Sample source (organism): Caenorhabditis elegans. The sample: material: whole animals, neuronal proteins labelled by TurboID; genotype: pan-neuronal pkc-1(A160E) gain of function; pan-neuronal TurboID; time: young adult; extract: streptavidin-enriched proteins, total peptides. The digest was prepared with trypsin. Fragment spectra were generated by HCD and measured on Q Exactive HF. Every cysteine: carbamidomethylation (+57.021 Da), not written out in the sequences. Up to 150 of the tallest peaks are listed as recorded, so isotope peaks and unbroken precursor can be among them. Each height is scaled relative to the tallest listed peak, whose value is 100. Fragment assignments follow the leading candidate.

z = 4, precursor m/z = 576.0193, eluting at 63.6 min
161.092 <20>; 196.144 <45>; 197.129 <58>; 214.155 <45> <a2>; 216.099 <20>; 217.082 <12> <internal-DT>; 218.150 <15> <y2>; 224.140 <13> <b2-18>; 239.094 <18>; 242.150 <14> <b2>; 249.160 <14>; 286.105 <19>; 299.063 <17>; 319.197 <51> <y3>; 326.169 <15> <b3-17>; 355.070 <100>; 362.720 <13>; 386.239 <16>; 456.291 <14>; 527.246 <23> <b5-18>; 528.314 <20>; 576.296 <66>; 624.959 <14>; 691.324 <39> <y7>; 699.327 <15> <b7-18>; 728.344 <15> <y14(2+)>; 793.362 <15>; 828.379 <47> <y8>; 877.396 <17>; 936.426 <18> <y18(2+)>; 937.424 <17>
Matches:
- QLTSDTAENAKENAHDAADTAK: 90%
Molecular formula: C92H149N29O40 | Theoretical neutral mass: 2300.0517 Da | Mass error: -1.5 ppm | Share of listed intensity explained: 39% | Order not fixed by the main ion series: Q1-L2, T3-S4, D5-E8, N9-A14, D16-D19, A21-K22